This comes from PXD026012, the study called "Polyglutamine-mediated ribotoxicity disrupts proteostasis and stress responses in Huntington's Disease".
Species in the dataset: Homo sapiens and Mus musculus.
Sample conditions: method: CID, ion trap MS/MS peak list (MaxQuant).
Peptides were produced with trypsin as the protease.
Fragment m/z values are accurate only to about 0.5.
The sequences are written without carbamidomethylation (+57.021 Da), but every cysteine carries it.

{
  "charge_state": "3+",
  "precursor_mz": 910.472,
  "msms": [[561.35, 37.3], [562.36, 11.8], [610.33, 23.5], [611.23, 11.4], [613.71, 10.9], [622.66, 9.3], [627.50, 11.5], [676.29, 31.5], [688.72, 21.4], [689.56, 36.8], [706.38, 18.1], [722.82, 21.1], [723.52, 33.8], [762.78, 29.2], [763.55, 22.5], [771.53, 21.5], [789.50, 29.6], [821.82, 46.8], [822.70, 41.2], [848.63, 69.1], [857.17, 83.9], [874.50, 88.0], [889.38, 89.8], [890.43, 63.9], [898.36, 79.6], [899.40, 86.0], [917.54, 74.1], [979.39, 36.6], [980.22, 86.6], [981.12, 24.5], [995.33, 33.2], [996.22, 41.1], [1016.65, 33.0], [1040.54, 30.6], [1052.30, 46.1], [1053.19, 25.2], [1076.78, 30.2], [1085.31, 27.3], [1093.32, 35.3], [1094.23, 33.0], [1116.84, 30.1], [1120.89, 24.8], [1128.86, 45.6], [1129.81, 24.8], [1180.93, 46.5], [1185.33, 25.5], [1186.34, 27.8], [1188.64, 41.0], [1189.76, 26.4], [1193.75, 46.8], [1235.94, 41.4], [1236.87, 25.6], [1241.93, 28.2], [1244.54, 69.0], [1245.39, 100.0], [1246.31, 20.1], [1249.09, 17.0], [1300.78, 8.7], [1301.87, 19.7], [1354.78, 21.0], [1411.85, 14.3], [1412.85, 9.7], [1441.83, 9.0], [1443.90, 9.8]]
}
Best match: QLQQELEAFRGQLGDVGALDTVWR, probability 99%
Mods: none
Chemical formula: C120H189N35O38
Monoisotopic mass: 2728.3933 Da
Matched intensity: 29%
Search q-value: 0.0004
Source protein: Tyrosine-protein phosphatase non-receptor type 23 (PTPN23, Q9H3S7)
Location: 1173-1196
Species: Homo sapiens
Precursor neutral mass: 2728.394 Da
Peak labels: 561.35 = y4, 562.36 = y4 isotope, 610.33 = b5-NH3, 611.23 = b5-NH3 isotope, 622.66 = b10 2+, 627.50 = b5, 676.29 = y5, 771.53 = b13 2+ or y6-H2O, 789.50 = y6, 821.82 = y15 2+, 917.54 = y8, 1016.65 = y9, 1052.30 = y19 2+, 1085.31 = b20 2+, 1116.84 = y20 2+, 1180.93 = y21 2+, 1185.33 = b22 2+, 1188.64 = y11, 1189.76 = y11 isotope, 1244.54 = y22 2+, 1300.78 = b11